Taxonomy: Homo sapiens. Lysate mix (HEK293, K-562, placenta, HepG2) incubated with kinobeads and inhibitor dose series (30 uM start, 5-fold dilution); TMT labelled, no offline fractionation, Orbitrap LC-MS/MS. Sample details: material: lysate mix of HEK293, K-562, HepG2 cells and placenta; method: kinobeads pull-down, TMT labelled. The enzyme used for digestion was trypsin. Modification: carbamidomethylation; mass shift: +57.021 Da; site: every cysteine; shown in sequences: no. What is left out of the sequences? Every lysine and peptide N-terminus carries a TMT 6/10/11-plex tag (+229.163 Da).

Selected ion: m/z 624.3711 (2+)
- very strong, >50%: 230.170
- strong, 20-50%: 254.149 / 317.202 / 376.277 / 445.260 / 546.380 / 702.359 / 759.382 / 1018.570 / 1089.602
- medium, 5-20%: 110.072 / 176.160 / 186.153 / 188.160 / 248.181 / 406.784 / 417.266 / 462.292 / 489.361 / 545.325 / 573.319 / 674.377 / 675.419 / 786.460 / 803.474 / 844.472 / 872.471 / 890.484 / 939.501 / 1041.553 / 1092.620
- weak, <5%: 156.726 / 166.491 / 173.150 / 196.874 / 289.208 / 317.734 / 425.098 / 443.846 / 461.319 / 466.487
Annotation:
cleaved tag	230.170
a1	289.208
b1	317.202
y1	376.277
a2	417.266
b2	445.260
y2	489.361
a3	545.325
y3	546.380
b3	573.319
y4	675.419
b4	702.359
b5	759.382
y5-NH3	786.460
y5	803.474
a6	844.472
b6	872.471
First choice: SQQEGIK
P(correct): 99%
Mods: only the fixed ones
Mass error: -0.8 ppm
Share of listed intensity explained: 62%
Bond coverage: 6 of 6
Observed mass: 1246.728 Da
Cleavage: one end was not made by the enzyme